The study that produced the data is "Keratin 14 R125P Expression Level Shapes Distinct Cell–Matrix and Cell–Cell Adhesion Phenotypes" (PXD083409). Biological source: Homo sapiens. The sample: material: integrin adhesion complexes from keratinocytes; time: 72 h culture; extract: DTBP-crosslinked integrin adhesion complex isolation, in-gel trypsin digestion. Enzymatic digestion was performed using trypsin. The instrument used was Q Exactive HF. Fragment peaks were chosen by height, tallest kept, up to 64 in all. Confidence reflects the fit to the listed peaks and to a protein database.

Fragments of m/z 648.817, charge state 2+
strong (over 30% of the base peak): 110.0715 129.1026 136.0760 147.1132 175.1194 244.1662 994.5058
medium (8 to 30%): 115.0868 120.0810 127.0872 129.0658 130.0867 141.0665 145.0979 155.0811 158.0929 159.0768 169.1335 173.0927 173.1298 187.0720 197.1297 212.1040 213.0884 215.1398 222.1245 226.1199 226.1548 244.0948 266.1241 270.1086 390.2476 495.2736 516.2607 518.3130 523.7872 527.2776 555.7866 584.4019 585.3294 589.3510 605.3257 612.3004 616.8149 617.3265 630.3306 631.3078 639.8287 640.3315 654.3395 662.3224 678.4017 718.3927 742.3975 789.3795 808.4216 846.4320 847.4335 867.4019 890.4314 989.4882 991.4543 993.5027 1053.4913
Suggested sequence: GEGPDVHM(ox)TLPK (prob. 0.99)
Mods: oxidation on M8; Cleavages seen: 6 of 11; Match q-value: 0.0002; Species: Homo sapiens; Precursor neutral mass: 1295.619 Da
Explained peaks:
y1-H2O	129.1026
y2	244.1662
y1	147.1132
immonium H	110.0715
a2	159.0768
y1-NH3	130.0867
b2	187.0720
y10^2+	555.7866
y6	742.3975
y2-H2O	226.1548
y9^2+	527.2776
y10-CH4SO^2+	523.7872
int. GPD	270.1086
y9-CH4SO^2+	495.2736
parent-CH4SO^2+	616.8149
y5	605.3257
b3	244.0948